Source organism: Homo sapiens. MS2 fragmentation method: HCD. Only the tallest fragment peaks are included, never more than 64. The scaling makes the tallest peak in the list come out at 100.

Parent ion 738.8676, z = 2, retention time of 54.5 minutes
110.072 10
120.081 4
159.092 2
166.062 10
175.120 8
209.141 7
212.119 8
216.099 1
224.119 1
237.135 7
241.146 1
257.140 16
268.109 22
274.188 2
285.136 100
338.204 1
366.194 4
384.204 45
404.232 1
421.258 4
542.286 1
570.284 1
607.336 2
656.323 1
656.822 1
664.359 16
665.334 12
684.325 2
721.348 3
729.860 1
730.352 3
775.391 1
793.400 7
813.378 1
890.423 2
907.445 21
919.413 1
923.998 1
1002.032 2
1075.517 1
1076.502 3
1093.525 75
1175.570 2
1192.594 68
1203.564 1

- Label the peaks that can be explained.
  b2 at 285.136 | y8 at 1093.525 | y9 at 1192.594 | b3 at 384.204 | y7 at 907.445 | a2 at 257.140 | y5 at 664.359 | y10 2+ at 665.334 | immonium H at 110.072 | y1 at 175.120 | internal HV at 237.135 | internal HV-CO at 209.141 | y6 at 793.400 | immonium F at 120.081 | y3 at 421.258 | b3-H2O at 366.194 | y8-NH3 at 1076.502 | prec-NH3 2+ at 730.352 | y9-NH3 at 1175.570 | y2 at 274.188 | y7-NH3 at 890.423 | immonium W at 159.092 | b5 at 684.325 | y4 at 607.336 | y3-NH3 at 404.232 | y6-H2O at 775.391 | y10-NH3 2+ at 656.822 | prec-H2O 2+ at 729.860 | y8-H2O at 1075.517 | y10-H2O 2+ at 656.323 | b4 at 570.284 | a4 at 542.286 | b6 at 813.378

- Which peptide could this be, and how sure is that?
  FHVWNEGWFVR
Match confidence: 0.99

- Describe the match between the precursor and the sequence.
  +7.3 ppm, based on a calculated m/z of 738.8622.